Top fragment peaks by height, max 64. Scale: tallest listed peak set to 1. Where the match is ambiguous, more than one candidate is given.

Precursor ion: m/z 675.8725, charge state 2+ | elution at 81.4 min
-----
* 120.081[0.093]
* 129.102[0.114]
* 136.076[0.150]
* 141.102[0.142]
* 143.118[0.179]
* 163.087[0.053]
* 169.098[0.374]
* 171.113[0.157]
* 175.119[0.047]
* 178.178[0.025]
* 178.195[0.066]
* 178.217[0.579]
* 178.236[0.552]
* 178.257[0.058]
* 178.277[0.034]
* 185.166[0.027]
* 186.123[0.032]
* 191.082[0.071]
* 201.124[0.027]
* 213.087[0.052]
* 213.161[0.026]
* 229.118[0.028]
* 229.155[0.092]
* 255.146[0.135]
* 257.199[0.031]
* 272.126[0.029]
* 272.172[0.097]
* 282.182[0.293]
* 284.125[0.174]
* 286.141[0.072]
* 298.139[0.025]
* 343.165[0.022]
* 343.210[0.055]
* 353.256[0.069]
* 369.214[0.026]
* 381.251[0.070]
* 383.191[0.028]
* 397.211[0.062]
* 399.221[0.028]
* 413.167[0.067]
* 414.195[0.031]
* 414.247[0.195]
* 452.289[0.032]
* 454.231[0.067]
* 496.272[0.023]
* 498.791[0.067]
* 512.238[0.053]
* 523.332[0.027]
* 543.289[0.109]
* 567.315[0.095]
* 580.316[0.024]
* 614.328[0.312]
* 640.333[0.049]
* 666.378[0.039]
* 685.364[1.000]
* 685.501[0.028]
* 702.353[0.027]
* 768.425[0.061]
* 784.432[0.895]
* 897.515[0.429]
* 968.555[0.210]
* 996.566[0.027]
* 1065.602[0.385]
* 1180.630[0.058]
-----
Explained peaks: 685.364 is y7 | 784.432 is y8 | 897.515 is y9 | 1065.602 is y11 | 169.098 is int(PA) | 614.328 is y6 | 282.182 is int(PAL) | 968.555 is y10 | 414.247 is y4 | 143.118 is a2 | 284.125 is int(DPA) | 171.113 is b2 | 141.102 is int(PA-CO) | 255.146 is y2-NH3 | 543.289 is y5 | 272.172 is y2 | 567.315 is b6 | 286.141 is b3 | 381.251 is int(PALV) | 454.231 is b5 | 397.211 is int(LDPA) | 1180.630 is y12 | 343.210 is y3 | 213.087 is int(DP) | 175.119 is y1 | 666.378 is b7 | 452.289 is int(PALVA) | 272.126 is int(AAE) | 383.191 is b4 | 229.118 is int(LD) | 185.166 is int(LV-CO) | 201.124 is int(LD-CO) | 213.161 is int(LV)
Suggested sequence: GLDPALVAAEAAPR
ID confidence: high
Chemical formula: C59H99N17O19; Calculated monoisotopic mass: 1349.7303 Da; Bonds covered: 12 of 13; Measured neutral mass: 1349.730 Da; Order not shown by the fragments: G1-L2

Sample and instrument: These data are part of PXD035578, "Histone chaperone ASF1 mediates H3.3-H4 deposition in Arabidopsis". Organism: Arabidopsis thaliana. Conditions of this sample: strain: Col-0; method: IP-MS, 140 min gradient, Orbitrap. Proteins were digested with trypsin. Fragmented using HCD.